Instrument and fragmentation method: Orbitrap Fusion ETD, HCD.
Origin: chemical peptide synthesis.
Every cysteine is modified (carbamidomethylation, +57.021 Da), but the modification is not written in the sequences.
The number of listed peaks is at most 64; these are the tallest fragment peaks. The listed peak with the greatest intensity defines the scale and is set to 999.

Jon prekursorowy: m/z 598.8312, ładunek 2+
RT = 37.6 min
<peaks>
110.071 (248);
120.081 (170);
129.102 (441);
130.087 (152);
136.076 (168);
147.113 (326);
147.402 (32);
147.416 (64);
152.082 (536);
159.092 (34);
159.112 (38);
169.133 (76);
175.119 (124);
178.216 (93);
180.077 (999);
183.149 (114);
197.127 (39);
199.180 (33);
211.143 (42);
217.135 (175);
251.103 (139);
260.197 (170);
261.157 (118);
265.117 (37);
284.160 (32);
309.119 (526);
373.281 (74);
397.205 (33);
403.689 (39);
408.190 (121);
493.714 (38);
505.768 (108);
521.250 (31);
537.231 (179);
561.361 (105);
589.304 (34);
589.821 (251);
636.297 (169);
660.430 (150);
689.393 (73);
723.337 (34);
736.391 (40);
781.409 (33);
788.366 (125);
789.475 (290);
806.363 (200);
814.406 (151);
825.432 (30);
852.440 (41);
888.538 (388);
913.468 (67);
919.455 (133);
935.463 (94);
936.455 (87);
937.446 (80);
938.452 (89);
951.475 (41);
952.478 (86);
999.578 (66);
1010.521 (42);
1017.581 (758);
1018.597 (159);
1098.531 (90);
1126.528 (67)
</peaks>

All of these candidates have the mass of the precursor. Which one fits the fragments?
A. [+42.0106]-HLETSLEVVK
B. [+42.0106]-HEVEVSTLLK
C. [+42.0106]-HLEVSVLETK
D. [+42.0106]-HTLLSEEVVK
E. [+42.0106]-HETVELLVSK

(B)
Count the b and y ions that match: 5 for A, 14 for B, 3 for C, 5 for D and 5 for E.

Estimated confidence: 0.85
Assigned peaks:
110.071 Imm-H
129.102 y1-H2O
130.087 y1-NH3
147.113 y1
152.082 a1
180.077 b1
260.197 y2
309.119 b2
373.281 y3
403.689 b7-H2O^2+
408.190 b3
537.231 b4
561.361 y5
589.821 precursor-H2O^2+
636.297 b5
660.430 y6
723.337 b6
789.475 y7
806.363 b7-H2O
888.538 y8
919.455 b8-H2O
999.578 y9-H2O
1017.581 y9
1018.597 y9 isotope